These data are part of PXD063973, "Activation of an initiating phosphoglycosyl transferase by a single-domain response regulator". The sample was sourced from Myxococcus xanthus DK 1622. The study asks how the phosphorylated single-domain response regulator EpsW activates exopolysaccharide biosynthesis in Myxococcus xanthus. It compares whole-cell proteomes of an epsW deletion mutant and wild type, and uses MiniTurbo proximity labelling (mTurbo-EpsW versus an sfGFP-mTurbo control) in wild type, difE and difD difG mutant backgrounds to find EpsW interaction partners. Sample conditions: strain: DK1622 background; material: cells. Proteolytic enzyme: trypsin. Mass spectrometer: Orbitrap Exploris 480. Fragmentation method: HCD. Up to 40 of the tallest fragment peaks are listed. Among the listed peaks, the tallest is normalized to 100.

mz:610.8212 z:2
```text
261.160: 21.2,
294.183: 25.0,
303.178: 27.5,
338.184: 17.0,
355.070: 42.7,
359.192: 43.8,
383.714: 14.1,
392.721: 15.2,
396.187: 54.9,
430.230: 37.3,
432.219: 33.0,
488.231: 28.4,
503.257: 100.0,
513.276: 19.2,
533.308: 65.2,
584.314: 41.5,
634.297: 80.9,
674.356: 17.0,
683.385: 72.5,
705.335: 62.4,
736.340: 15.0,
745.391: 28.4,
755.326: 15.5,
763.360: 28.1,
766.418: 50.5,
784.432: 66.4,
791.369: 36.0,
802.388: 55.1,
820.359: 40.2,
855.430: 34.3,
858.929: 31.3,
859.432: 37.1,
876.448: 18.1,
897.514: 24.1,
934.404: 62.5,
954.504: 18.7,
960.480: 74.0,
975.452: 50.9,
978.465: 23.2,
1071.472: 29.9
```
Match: LFSQAMIAPDK
How sure: confident, 99%
Modified residues: none
Formula: C55H89N13O16S
Calculated mass: 1219.6271 Da
Precursor error: +0.6 ppm
Cleavages seen: 5 of 10
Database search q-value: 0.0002
Termini: one end was not made by the enzyme
Fragment annotation: [(261.160, "b2"), (359.192, "y3"), (430.230, "y4"), (674.356, "y6"), (745.391, "y7"), (960.480, "y9")]